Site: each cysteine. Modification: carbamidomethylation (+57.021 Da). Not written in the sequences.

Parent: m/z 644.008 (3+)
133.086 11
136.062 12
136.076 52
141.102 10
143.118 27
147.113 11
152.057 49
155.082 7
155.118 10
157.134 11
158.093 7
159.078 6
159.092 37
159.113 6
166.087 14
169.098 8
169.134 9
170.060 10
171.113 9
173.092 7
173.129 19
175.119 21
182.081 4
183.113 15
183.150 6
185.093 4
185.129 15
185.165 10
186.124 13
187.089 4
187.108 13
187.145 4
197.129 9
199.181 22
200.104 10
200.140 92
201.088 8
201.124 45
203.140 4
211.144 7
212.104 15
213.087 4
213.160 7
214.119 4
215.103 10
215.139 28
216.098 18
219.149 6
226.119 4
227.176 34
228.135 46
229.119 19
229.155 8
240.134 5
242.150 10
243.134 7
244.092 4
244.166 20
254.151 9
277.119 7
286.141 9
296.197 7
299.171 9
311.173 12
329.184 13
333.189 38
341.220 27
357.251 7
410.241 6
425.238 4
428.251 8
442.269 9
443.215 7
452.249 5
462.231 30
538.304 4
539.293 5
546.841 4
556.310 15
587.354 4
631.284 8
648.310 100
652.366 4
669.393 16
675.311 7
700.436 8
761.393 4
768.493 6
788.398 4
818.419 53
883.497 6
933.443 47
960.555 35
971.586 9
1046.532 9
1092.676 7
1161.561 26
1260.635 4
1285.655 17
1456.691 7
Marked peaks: 143.118 -> internal-GI-28, 158.093 -> y1-17, 159.078 -> internal-GT, 159.092 -> imm(W), 171.113 -> internal-GI, 173.129 -> internal-LS-28, 175.119 -> y1, 183.113 -> internal-LS-18, 185.165 -> internal-IV-28, 187.108 -> internal-VD-28, 199.181 -> internal-IL-28, 200.140 -> a2, 201.124 -> internal-LS, 213.160 -> internal-IV, 215.103 -> internal-VD, 216.098 -> internal-SQ, 227.176 -> internal-IL, 228.135 -> b2, 229.119 -> internal-DI, 242.150 -> internal-QI, 286.141 -> internal-IDG, 311.173 -> internal-LSQ-18, 329.184 -> internal-LSQ, 333.189 -> y3, 341.220 -> b3, 410.241 -> b4-18, 428.251 -> b4, 442.269 -> internal-ILSQ, 443.215 -> internal-VDID, 462.231 -> y4, 538.304 -> b5-18, 556.310 -> b5, 631.284 -> y5-17, 648.310 -> y5, 652.366 -> b6-17, 669.393 -> b6, 761.393 -> y6, 818.419 -> y7, 883.497 -> b8, 933.443 -> y8, 1046.532 -> y9, 1161.561 -> y10, 1260.635 -> y11
Best candidate: NILSQIVDIDGIWEGTR with an M+1 precursor 0.90
Intensity explained: 61%
Bonds covered: 14 of 16

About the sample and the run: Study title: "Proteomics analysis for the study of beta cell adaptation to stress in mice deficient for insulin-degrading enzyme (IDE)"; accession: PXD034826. The sample was taken from Mus musculus. Experimental condition: strain: NOD; material: pancreatic islets. Protein digestion was performed with trypsin. MS instrument: timsTOF. Where isotope peaks gave a fragment's charge, it was converted to its singly charged m/z.